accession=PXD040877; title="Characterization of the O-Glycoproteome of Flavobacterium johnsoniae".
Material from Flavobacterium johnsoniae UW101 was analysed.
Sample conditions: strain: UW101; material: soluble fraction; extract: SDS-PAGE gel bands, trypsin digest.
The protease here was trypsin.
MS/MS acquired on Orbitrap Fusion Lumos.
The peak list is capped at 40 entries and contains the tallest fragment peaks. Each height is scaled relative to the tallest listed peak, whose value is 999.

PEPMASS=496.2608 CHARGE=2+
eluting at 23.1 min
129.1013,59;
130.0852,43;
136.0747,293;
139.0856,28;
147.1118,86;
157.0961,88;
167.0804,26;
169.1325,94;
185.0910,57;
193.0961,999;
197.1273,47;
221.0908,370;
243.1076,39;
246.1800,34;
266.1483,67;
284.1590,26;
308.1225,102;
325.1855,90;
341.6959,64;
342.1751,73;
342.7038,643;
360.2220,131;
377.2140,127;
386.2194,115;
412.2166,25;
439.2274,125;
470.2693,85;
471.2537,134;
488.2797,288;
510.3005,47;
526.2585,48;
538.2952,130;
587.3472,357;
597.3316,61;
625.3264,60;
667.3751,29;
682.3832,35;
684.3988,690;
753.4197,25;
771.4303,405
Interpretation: GYSPVQNVK (0.99)
Elemental formula: C44H70N12O14; Mass error: -6.4 ppm; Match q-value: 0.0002; Neutral mass: 990.507 Da; Order not shown by the fragments: G1-Y2
Interpreted peaks: 129.1013 = y1-H2O+, 130.0852 = y1-NH3+, 136.0747 = immonium Y, 147.1118 = y1+, 157.0961 = internal SP-CO, 167.0804 = internal SP-H2O, 169.1325 = internal PV-CO, 185.0910 = internal SP, 193.0961 = a2+, 197.1273 = internal PV, 221.0908 = b2+, 243.1076 = internal QN, 246.1800 = y2+, 266.1483 = internal SPV-H2O, 284.1590 = internal SPV, 308.1225 = b3+, 325.1855 = internal PVQ, 342.1751 = internal VQN, 342.7038 = y6++, 360.2220 = y3+, 377.2140 = y7-H2O++, 386.2194 = y7++, 412.2166 = internal SPVQ, 439.2274 = internal PVQN, 470.2693 = y4-H2O+, 471.2537 = y4-NH3+, 488.2797 = y4+, 538.2952 = internal PVQNV, 587.3472 = y5+, 667.3751 = y6-NH3+, 684.3988 = y6+, 753.4197 = y7-H2O+, 771.4303 = y7+